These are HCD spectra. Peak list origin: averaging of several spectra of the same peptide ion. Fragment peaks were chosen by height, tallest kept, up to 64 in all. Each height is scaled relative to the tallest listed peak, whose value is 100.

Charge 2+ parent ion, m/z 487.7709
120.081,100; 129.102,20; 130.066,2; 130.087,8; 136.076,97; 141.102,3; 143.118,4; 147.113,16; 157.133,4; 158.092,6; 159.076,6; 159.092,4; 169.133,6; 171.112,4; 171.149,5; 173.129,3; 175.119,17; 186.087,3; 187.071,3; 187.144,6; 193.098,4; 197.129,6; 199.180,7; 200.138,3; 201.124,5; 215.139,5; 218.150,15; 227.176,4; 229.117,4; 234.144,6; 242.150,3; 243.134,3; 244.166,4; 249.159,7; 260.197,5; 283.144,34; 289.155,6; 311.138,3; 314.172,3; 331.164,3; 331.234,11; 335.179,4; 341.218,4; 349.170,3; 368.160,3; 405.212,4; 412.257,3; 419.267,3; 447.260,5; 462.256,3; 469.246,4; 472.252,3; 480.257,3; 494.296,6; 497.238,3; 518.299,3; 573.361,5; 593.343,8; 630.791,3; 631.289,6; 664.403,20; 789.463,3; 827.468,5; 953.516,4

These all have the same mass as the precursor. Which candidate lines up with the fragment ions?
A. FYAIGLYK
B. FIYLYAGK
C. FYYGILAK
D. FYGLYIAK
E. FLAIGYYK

D
For the b and y ions, the match counts are 5 for A, 2 for B, 6 for C, 8 for D and 2 for E.

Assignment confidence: secure
Marked peaks:
120.081 immonium F
129.102 y1-H2O
130.087 y1-NH3
136.076 immonium Y
143.118 int(GL-CO)
147.113 y1
171.112 int(GL)
200.138 y2-H2O
201.124 y2-NH3
218.150 y2
283.144 a2
311.138 b2
331.234 y3
368.160 b3
447.260 int(GLYI)
494.296 y4
497.238 int(YGLY)
664.403 y6
827.468 y7